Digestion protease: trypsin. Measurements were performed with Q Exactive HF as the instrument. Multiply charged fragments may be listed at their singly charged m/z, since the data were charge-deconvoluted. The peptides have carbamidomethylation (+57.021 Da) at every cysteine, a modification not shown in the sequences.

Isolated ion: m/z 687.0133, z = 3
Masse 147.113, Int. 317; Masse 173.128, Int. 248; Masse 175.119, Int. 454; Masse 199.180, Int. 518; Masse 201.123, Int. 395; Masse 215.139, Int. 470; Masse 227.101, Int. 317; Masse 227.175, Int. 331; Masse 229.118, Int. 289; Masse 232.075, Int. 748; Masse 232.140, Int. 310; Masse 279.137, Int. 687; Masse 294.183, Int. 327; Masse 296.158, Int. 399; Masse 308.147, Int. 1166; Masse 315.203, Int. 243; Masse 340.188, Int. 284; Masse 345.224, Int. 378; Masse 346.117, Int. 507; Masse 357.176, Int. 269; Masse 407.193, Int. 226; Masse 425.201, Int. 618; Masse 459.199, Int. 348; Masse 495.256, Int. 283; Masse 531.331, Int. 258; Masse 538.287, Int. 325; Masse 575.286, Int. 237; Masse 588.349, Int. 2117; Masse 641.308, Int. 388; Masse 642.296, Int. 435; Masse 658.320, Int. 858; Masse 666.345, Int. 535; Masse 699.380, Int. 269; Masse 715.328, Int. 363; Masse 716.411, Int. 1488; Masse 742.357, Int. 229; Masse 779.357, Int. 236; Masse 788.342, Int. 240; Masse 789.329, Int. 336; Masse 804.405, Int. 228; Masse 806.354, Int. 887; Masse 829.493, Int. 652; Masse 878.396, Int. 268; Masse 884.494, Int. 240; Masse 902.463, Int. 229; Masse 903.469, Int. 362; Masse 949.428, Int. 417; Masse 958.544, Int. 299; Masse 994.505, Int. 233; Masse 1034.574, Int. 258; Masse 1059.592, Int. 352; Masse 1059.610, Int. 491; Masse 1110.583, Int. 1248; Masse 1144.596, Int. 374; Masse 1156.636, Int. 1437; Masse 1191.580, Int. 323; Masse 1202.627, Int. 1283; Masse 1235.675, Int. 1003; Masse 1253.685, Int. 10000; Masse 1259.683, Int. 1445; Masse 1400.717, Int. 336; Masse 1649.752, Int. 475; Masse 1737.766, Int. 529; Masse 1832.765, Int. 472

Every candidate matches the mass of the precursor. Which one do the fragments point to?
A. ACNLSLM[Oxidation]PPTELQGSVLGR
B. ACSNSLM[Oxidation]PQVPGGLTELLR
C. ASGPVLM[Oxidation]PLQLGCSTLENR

A, namely ACNLSLM[Oxidation]PPTELQGSVLGR. Ion matches (b and y): 17 for A, 3 for B and 2 for C.

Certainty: high, 99%
Peak assignments: 173.13 -> LS-CO internal | 175.12 -> y1 | 201.12 -> LS internal | 232.08 -> b2 | 232.14 -> y2 | 296.16 -> PPT internal | 345.22 -> y3 | 346.12 -> b3 | 425.20 -> PPTE internal | 459.20 -> b4 | 531.33 -> y5 | 538.29 -> PPTEL internal | 588.35 -> y6 | 641.31 -> b6-H2O | 642.30 -> b6-NH3 | 666.35 -> PPTELQ internal | 699.38 -> y7-NH3 | 716.41 -> y7 | 742.36 -> b7-CH4SO | 788.34 -> b7-H2O | 789.33 -> b7-NH3 | 806.35 -> b7 | 829.49 -> y8 | 958.54 -> y9 | 994.51 -> y18(2+) | 1059.59 -> y10 | 1156.64 -> y11 | 1235.68 -> y12-H2O | 1253.69 -> y12 | 1400.72 -> y13